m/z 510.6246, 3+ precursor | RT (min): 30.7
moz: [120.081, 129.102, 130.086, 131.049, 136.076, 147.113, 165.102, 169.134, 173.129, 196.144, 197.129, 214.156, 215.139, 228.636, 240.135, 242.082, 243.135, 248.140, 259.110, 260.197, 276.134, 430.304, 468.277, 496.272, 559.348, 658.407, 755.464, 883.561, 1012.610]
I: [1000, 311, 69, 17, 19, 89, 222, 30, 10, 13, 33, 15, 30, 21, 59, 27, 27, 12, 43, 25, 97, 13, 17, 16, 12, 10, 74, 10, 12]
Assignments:
120.081,imm(F)
129.102,y(1)-H2O
130.086,y(1)-NH3
147.113,y(1)
169.134,internal PV-CO
197.129,internal PV
215.139,internal IE-CO
243.135,internal IE
248.140,a(2)
259.110,b(2)-NH3
260.197,y(2)
276.134,b(2)
430.304,y(4)
559.348,y(5)
658.407,y(6)
755.464,y(7)
883.561,y(8)
1012.610,y(9)
Top hit: FQIEEKPVEGLLK, probability 99%
Molecular formula: C71H116N16O21
Calculated monoisotopic mass: 1528.8501 Da
Mass error: +1.2 ppm
Intensity explained: 81%
Bonds covered: 9 of 12
Order not fixed by the main ion series: F1-Q2, I3-E4, G10-L11

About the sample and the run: Enzyme used for proteolysis: trypsin. Instrument: Q Exactive HF (fragmentation by HCD).